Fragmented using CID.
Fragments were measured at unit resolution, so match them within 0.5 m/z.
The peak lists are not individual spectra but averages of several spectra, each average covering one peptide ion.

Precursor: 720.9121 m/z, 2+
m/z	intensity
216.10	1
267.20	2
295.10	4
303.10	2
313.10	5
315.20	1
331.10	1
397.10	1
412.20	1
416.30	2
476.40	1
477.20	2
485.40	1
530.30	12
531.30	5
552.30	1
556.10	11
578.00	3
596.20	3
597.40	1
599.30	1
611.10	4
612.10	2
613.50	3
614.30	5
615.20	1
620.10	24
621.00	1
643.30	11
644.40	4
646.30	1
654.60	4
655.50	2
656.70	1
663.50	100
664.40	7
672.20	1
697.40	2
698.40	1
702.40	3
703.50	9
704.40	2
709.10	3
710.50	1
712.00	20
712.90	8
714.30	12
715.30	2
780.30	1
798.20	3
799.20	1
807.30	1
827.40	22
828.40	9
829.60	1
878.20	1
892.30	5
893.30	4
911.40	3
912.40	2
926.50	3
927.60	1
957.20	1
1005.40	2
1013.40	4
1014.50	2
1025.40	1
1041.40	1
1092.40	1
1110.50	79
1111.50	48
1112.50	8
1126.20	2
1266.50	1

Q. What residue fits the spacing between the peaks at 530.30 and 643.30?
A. Spacing 113.00 -> leucine or isoleucine (L/I), residue mass 113.08.

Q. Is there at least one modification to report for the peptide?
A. None.

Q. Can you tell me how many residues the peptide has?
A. Peptide length = 13 residues.

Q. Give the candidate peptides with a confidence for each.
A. DSKPSVLALNIQR
ID confidence: very high

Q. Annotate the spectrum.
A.
313.10 → b3-18
416.30 → y3
530.30 → y4
531.30 → y4 13C
556.10 → y10^2
596.20 → b6-18
614.30 → b6
615.20 → b6 13C
620.10 → y11^2
643.30 → y5
644.40 → y5 13C
663.50 → y12^2
712.00 → precursor-18^2
714.30 → y6
715.30 → y6 13C
798.20 → b8
799.20 → b8 13C
827.40 → y7
828.40 → y7 13C
911.40 → b9
912.40 → b9 13C
926.50 → y8
927.60 → y8 13C
1013.40 → y9
1014.50 → y9 13C
1110.50 → y10
1111.50 → y10 13C

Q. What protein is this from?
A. Periplasmic serine endoprotease DegP (degP, P0C0V0), residues 452 to 464.